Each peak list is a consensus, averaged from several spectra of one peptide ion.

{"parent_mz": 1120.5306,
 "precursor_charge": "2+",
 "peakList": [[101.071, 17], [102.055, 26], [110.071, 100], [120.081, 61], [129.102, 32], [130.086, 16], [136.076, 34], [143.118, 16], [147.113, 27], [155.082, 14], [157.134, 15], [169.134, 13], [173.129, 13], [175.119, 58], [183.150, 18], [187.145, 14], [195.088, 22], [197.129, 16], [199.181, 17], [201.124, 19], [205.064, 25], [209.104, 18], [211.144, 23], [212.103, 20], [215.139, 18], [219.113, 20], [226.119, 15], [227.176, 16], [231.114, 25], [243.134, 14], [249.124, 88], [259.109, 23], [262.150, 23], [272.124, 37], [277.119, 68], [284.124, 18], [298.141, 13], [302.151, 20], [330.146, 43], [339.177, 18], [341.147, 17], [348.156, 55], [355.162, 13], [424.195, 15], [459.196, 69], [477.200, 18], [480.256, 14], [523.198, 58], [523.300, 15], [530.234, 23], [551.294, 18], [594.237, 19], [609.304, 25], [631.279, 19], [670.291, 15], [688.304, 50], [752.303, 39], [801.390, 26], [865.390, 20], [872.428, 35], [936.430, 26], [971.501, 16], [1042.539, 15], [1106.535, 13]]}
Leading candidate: EFAEATGIDSLAVAIGTAHGM(ox)Y
Confidence: fairly confident
PTMs: oxidation on M21
Formula: C98H150N24O34S
Bond coverage: 9 of 21
From protein: D-tagatose-1,6-bisphosphate aldolase subunit GatY (gatY, P0C8J6)
Protein positions: 162-183
Fragment ions: Imm-H at 110.071, a2 at 249.124, b4-H2O at 459.196, b2 at 277.119, Imm-F at 120.081, y4 at 523.198, b3 at 348.156, b7-H2O at 688.304, b3-H2O at 330.146, y7 at 752.303, int. AEA at 272.124, y9-CH4SO at 872.428, Imm-Y at 136.076, y9 at 936.430, a1 at 102.055, b8-H2O at 801.390, int. GM(ox) at 205.064, b2-H2O at 259.109, b5-H2O at 530.234, int. HG at 195.088, int. FA at 219.113, y8 at 865.390, int. SL at 201.124, y5 at 594.237, b6-H2O at 631.279, b4 at 477.200, int. AH at 209.104, y10-CH4SO at 971.501, y11-CH4SO at 1042.539, int. SL-CO at 173.129, y11 at 1106.535

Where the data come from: Taxon: Escherichia coli. Fragmented by HCD.